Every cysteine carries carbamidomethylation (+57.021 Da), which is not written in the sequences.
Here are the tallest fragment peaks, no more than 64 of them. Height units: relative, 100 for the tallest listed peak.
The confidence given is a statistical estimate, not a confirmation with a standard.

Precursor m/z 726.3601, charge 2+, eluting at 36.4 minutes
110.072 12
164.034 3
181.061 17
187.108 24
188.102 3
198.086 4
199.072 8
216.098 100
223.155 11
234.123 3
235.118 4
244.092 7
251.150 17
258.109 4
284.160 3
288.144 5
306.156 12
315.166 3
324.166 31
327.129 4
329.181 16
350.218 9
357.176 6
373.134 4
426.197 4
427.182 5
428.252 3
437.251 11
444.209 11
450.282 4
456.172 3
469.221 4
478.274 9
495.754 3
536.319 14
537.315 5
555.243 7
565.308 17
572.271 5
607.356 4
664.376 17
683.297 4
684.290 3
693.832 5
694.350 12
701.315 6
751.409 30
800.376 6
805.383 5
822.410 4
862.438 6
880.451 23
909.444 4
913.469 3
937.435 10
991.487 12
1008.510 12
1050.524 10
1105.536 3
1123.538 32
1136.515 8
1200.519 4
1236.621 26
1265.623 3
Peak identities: 110.072 is imm(H) | 187.108 is y2+ | 188.102 is a2+ | 198.086 is b2-H2O+ | 199.072 is b2-NH3+ | 216.098 is b2+ | 223.155 is int IH-CO | 235.118 is int HP | 244.092 is int DQ | 251.150 is int IH | 258.109 is int QE | 306.156 is y3-H2O+ | 315.166 is int SGAV | 324.166 is y3+ | 329.181 is b3+ | 350.218 is int VIH | 357.176 is int QLD | 373.134 is int DQE | 426.197 is b4-H2O+ | 427.182 is b4-NH3+ | 437.251 is y4+ | 444.209 is b4+ | 495.754 is y10-H2O++ | 536.319 is y5+ | 555.243 is b5-NH3+ | 572.271 is b5+ | 607.356 is y6+ | 664.376 is y7+ | 683.297 is b6-H2O+ | 684.290 is b6-NH3+ | 701.315 is b6+ | 751.409 is y8+ | 862.438 is y9-H2O+ | 880.451 is y9+ | 991.487 is y10-NH3+ | 1008.510 is y10+ | 1105.536 is y11-H2O+ | 1123.538 is y11+ | 1236.621 is y12+
Candidate: SQLDQESGAVIHPA
Conf.: 99%
Mods: none | Elemental formula: C61H98N18O23 | Theoretical neutral mass: 1450.7052 Da | Precursor error: +0.3 ppm | Intensity explained: 77% | Bonds covered: 11 of 13 | Protein match: Tumor necrosis factor receptor superfamily member 19 (TNFRSF19, Q9NS68) | Species: Homo sapiens | Observed mass: 1450.706 Da

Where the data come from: The sample was sourced from Homo sapiens. Ions fragmented via HCD.